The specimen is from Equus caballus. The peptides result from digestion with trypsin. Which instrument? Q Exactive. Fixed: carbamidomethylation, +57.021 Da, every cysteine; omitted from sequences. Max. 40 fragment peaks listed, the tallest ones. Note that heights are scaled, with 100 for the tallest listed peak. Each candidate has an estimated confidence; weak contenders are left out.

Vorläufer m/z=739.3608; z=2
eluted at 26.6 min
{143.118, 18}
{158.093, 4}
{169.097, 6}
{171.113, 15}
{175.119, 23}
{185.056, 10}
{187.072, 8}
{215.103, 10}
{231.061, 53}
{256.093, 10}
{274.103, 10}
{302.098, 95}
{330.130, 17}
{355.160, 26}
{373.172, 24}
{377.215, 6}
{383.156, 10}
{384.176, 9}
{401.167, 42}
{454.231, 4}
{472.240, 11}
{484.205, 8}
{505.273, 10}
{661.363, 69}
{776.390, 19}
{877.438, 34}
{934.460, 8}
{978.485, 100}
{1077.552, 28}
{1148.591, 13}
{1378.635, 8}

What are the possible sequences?
VN(deam)DAVTTDGVQTTR
ID confidence: confident, 98%

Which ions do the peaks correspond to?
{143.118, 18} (int. AV-CO)
{158.093, 4} (y1-NH3)
{169.097, 6} (?)
{171.113, 15} (int. AV)
{175.119, 23} (y1)
{185.056, 10} (?)
{187.072, 8} (int. DA)
{215.103, 10} (b2)
{231.061, 53} (int. N(deam)D)
{256.093, 10} (int. TDG-H2O)
{274.103, 10} (int. TDG)
{302.098, 95} (int. N(deam)DA)
{330.130, 17} (b3)
{355.160, 26} (?)
{373.172, 24} (a4)
{377.215, 6} (y3)
{383.156, 10} (b4-H2O)
{384.176, 9} (?)
{401.167, 42} (b4)
{454.231, 4} (?)
{472.240, 11} (?)
{484.205, 8} (?)
{505.273, 10} (y4)
{661.363, 69} (y6)
{776.390, 19} (y7)
{877.438, 34} (y8)
{934.460, 8} (?)
{978.485, 100} (y9)
{1077.552, 28} (y10)
{1148.591, 13} (y11)
{1378.635, 8} (y13)

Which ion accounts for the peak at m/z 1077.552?
The signal at m/z 1077.552 corresponds to y10, namely the last 10 residues (VTTDGVQTTR), charge 1+.